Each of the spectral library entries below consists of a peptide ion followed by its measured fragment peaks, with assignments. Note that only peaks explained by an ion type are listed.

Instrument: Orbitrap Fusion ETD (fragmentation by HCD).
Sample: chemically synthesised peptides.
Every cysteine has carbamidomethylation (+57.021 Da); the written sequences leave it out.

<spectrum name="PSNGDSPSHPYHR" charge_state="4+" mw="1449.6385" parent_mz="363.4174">
<productMz>110.071 157.097 175.118 185.092 225.097 286.648 298.484 355.183 356.156 398.699 447.226 471.184 475.240 572.293</productMz>
<RelativeIntensity>73 9 28 7 14 14 9 7 11 7 11 32 7 100</RelativeIntensity>
<annotation>"H immonium" "a2" "y1" "b2" "internal-SH" "y4^2+" "y7^3+" "y5^2+" "b4" "y6^2+" "y7^2+" "b5" "y3" "y4"</annotation>
</spectrum>
Reliability: 0.99

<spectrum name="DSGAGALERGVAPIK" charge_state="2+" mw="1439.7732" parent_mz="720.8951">
<productMz>129.102 130.086 147.113 183.149 211.144 242.077 260.088 260.195 331.124 357.249 388.147 428.286 459.182 533.771 542.773 555.836 582.290 591.291 591.356 619.861 663.380 711.894 712.383 740.480 869.527 914.433 982.599 985.513 1013.502 1053.644 1056.542 1084.536 1110.662 1266.682 1294.675</productMz>
<RelativeIntensity>13 13 34 12 9 14 9 5 8 65 4 19 6 5 11 6 5 7 7 19 65 17 10 6 9 7 13 8 25 7 15 100 25 14 33</RelativeIntensity>
<annotation>"y1-H2O" "y1-NH3" "y1" "internal-PI-CO" "internal-PI" "b3-H2O" "b3" "y2" "b4" "y3" "b5" "y4" "b6" "b12-H2O^2+" "b12^2+" "y11^2+" "b13-H2O^2+" "b13^2+" "y12^2+" "y13^2+" "y14^2+" "precursor-H2O^2+" "precursor-NH3^2+" "y7" "y8" "b10" "y9" "a11" "b11" "y10" "a12" "b12" "y11" "a14" "b14"</annotation>
</spectrum>
Reliability: 0.99